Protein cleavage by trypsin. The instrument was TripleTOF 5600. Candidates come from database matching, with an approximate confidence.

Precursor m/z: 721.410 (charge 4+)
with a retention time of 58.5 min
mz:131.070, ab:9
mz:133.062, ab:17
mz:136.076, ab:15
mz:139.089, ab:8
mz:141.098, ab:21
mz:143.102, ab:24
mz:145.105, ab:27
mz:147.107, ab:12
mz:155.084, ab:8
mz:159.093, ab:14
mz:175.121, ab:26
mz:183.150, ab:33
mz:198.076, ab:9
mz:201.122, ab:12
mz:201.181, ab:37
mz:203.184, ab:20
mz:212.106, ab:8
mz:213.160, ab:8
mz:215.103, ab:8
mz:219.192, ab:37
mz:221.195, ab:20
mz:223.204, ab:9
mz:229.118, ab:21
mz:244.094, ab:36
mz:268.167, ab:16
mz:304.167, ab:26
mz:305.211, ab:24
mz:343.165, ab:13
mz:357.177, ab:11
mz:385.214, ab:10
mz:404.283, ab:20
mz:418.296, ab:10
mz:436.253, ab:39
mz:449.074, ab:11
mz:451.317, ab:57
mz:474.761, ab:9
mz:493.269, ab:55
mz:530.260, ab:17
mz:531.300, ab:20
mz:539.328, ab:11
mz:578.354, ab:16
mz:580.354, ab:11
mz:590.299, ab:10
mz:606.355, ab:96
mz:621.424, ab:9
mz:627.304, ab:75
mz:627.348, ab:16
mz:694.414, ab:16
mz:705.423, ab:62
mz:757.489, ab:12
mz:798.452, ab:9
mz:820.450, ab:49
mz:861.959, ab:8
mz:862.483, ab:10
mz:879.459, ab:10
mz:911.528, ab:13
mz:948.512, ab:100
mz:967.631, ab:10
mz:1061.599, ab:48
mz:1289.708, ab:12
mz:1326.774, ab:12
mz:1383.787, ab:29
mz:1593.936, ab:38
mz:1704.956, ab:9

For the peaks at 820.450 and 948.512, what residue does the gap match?
Between the peaks lies a gap of 128.062, matching glutamine (Q), for which the residue mass is 128.059.

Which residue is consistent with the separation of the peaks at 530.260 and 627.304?
Observed difference: 97.044. Matching residue: proline (P). Residue mass: 97.053.

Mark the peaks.
175.121 is y1, 201.122 is internal VE-CO, 213.160 is internal LV, 215.103 is internal VD, 229.118 is internal VE, 244.094 is internal DQ, 268.167 is internal PLG, 304.167 is y2, 305.211 is whole tag, 357.177 is internal DQL, 436.253 is b1, 493.269 is b2, 530.260 is y4, 578.354 is a3, 606.355 is b3, 627.304 is y5, 705.423 is b4, 820.450 is b5, 911.528 is y14++, 948.512 is b6, 1061.599 is b7, 1289.708 is b9, 1326.774 is y9, 1383.787 is y10, 1593.936 is y12, 1704.956 is y13-H2O

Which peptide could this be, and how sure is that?
(itraq8)-MGLVDQLVEPLGPGLK(itraq8)PPEER
P(correct): 99%

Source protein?
Trifunctional enzyme subunit alpha, mitochondrial (HADHA, P40939), residues 215 to 235.

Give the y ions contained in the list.
y1, y2, y4, y5, y9, y10, y12 and y14.

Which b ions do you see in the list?
b1, b2, b3, b4, b5, b6, b7 and b9.